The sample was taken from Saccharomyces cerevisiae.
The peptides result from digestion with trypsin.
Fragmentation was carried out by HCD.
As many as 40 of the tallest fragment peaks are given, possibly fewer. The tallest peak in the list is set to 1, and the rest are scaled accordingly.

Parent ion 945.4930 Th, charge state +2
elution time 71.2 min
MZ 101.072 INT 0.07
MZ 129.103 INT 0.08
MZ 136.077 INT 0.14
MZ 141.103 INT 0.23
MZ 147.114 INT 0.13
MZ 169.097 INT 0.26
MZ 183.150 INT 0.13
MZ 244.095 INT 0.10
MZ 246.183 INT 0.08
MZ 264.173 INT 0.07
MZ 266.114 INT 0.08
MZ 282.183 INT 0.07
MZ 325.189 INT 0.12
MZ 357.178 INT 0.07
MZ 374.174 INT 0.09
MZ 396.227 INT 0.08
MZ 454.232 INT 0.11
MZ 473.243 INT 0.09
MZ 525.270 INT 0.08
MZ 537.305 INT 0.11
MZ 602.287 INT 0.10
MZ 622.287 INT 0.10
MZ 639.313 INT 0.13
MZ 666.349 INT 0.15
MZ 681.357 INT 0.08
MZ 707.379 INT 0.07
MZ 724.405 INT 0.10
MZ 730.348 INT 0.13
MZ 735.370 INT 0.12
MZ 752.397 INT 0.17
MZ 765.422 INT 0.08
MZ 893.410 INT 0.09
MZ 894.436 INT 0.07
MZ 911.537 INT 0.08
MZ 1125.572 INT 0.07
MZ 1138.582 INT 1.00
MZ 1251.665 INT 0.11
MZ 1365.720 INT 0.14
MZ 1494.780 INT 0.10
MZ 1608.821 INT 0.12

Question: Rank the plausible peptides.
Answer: APINENLPFEVEQYVK
How sure: firm

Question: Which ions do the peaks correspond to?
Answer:
- y1, 147.114
- y2, 246.183
- y4, 537.305
- y5, 666.349
- y6, 765.422
- y9, 1138.582
- y10, 1251.665
- y11, 1365.720
- y12, 1494.780
- y13, 1608.821
- b2, 169.097
- b3, 282.183
- b4, 396.227
- b5, 525.270
- b6, 639.313
- b7, 752.397
- b10, 1125.572
- y1-18, 129.103
- b3-18, 264.173
- b6-17, 622.287
- b7-17, 735.370
- a2, 141.103
- a7, 724.405
- int. NE, 244.095
- int. PIN, 325.189
- int. INE, 357.178
- int. PFE, 374.174
- int. PINE, 454.232
- int. PFEV, 473.243
- int. PFEVE, 602.287
- int. PINENL, 681.357
- int. PFEVEQ, 730.348
- imm(Q), 101.072
- imm(Y), 136.077

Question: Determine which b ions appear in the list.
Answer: b2, b3, b4, b5, b6, b7 and b10.

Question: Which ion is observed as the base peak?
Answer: Peak m/z 1138.582 -> y9: the last 9 residues (PFEVEQYVK), charge 1+.

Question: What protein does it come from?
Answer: Ubiquitin carboxyl-terminal hydrolase 16 (UBP16, Q02863), residues 299 to 314.

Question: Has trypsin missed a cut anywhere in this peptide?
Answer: Missed sites: 0.